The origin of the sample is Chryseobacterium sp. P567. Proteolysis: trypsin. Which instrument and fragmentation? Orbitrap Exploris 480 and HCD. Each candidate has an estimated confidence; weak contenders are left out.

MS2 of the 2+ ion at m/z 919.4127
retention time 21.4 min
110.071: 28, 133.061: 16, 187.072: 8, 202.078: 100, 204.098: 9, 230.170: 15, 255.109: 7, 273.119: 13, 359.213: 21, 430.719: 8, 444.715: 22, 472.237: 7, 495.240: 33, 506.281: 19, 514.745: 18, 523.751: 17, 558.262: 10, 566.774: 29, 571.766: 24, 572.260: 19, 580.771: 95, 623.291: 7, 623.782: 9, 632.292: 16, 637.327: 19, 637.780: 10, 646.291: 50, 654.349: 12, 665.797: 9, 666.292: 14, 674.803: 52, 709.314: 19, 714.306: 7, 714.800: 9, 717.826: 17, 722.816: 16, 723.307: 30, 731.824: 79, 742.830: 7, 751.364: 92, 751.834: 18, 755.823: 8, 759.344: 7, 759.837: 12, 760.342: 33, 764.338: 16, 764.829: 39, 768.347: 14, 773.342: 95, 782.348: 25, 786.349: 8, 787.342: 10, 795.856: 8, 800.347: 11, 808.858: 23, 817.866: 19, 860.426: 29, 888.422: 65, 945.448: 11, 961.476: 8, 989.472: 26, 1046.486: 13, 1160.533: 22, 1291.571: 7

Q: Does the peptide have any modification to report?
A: Yes, it has a TMT 6/10/11-plex tag on the N-terminus.

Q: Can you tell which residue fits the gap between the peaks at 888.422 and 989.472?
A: The difference is 101.050, which corresponds to threonine (T), residue mass 101.048.

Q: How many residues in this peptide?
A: Residues: 15.

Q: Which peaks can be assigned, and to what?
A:
ion	m/z
y1	133.06
y2	204.10
b1	359.21
b2	506.28
b3	637.33
b4	751.36
b5	888.42
b6	989.47
b7	1046.49
b7++	523.75
b8	1160.53
b8++	580.77
b9	1291.57
b9++	646.29
b10++	674.80
b11++	731.82
b12++	782.35
b13++	817.87
y2-NH3	187.07
b7-H2O++	514.75
b8-H2O++	571.77
b8-NH3++	572.26
b9-NH3++	637.78
b10-H2O++	665.80
b10-NH3++	666.29
b11-H2O++	722.82
b11-NH3++	723.31
b12-H2O++	773.34
b13-H2O++	808.86
a5	860.43
a6	961.48
int. TGN-H2O	255.11
int. TGN	273.12
imm H	110.07
cleaved tag	230.17

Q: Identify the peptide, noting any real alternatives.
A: (tmt)-EFMNHTGNMGNTAAN
Est. probability: 0.99

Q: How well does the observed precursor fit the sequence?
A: By calculation the m/z is 919.4116, which means an error of +1.2 ppm.

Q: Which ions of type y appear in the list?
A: y1 and y2.